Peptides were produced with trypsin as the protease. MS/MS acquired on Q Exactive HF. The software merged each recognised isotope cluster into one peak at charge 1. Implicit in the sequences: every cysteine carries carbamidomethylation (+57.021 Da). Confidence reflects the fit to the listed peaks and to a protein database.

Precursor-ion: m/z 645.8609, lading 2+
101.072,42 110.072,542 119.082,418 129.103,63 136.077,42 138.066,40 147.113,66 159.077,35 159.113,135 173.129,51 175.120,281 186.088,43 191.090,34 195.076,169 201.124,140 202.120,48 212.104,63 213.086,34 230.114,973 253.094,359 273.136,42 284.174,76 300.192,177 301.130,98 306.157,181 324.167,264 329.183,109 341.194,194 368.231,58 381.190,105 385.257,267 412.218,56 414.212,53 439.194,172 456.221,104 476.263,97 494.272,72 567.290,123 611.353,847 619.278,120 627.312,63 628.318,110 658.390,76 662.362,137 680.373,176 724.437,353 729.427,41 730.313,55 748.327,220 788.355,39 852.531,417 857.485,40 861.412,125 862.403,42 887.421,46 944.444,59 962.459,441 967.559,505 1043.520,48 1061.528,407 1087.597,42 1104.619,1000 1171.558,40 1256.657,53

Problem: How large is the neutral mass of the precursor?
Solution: 1289.707 Da. Working: subtract the proton mass 1.00728 from the m/z, then multiply by 2.

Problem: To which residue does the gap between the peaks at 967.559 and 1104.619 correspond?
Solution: The gap amounts to 137.060; the matching residue is histidine (H) at residue mass 137.059.

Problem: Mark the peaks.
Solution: 175.120: y1 +R, 385.257: y3 +PL, 611.353: y5 +PE, 724.437: y6 +L, 852.531: y7 +K, 967.559: y8 +D, 1104.619: y9 +H, 324.167: b3 +SVH, 439.194: b4 +D, 567.290: b5 +K, 680.373: b6 +L, 368.231: y3-17, 1087.597: y9-17, 306.157: b3-18, 662.362: b6-18, 159.113: a2, 253.094: int. HD, 381.190: int. HDK, 494.272: int. HDKL, 110.072: imm(H)

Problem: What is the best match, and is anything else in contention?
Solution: SVHDKLPEPLR
Probability correct: 0.99

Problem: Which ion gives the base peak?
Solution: Peak m/z 1104.619 -> y9: the last 9 residues (HDKLPEPLR), charge 1+.

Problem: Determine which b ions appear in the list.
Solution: b3, b4, b5 and b6.

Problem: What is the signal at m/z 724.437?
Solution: m/z 724.437 corresponds to y6, i.e. the last 6 residues (LPEPLR), charge 1+.

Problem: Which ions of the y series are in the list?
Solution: y1, y3, y5, y6, y7, y8 and y9.